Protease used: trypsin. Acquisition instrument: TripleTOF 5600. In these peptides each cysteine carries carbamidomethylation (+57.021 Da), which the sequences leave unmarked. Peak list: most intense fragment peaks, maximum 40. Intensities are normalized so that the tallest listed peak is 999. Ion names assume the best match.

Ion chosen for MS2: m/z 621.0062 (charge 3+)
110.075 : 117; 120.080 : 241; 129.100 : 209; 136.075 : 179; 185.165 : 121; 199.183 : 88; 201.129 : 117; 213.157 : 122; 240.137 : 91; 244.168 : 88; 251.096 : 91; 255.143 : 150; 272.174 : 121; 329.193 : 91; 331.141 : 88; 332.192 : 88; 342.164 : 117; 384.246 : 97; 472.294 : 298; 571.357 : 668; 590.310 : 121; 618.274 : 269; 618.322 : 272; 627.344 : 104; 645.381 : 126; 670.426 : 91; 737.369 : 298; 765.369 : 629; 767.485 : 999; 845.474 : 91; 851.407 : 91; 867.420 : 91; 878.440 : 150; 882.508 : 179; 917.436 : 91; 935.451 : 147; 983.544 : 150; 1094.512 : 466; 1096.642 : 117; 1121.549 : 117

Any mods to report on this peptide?
No modifications to list.

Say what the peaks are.
272.174 is y2, 472.294 is y4, 571.357 is y5, 670.426 is y6, 767.485 is y7, 384.246 is y7++, 882.508 is y8, 983.544 is y9, 1096.642 is y10, 765.369 is b6, 878.440 is b7, 1094.512 is b9, 255.143 is y2-NH3, 120.080 is imm(F)

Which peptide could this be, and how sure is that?
1. RFEQGFITDPVVLSPR, 0.99

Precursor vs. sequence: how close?
The calculated m/z equals 621.0037; accordingly, the error equals +4.0 ppm.

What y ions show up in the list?
y2, y4, y5, y6, y7, y8, y9 and y10.

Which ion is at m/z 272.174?
Assignment for m/z 272.174: y2, i.e. the last 2 residues (PR), charge 1+.

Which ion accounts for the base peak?
Ion y7 is the peak at m/z 767.485: the last 7 residues (PVVLSPR), charge 1+.